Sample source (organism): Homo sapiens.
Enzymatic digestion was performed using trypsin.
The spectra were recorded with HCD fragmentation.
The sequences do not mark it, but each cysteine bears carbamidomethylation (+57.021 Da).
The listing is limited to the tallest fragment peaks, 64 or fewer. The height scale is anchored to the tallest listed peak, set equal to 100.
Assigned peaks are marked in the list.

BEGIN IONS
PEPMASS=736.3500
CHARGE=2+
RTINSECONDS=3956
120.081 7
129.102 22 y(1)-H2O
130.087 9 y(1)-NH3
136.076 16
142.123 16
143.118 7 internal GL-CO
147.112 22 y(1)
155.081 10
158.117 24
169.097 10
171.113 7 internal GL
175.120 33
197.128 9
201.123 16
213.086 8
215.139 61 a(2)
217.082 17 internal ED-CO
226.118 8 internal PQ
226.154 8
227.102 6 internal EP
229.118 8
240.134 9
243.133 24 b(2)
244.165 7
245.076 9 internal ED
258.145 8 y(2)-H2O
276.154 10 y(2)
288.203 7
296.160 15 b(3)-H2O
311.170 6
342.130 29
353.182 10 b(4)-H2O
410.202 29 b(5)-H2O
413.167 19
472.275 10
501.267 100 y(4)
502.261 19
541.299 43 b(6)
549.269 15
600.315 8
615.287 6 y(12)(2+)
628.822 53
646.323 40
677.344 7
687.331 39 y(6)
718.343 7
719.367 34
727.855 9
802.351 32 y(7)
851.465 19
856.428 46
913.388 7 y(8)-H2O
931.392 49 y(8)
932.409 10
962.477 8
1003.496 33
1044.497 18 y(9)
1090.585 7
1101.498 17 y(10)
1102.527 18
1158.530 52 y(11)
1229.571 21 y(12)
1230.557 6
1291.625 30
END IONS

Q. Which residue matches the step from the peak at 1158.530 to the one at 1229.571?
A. For a gap of 71.041, the match is alanine (A), with residue mass 71.037.

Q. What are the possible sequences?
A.
  ELAGGLEDGEPQQ[+0.9840]K [good]

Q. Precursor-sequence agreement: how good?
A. Expected m/z 736.3492; deviation +1.1 ppm.

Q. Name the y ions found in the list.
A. y1, y2, y4, y6, y7, y8, y9, y10, y11 and y12.

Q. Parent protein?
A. Zinc phosphodiesterase ELAC protein 2 (ELAC2, Q9BQ52), residues 798 to 811.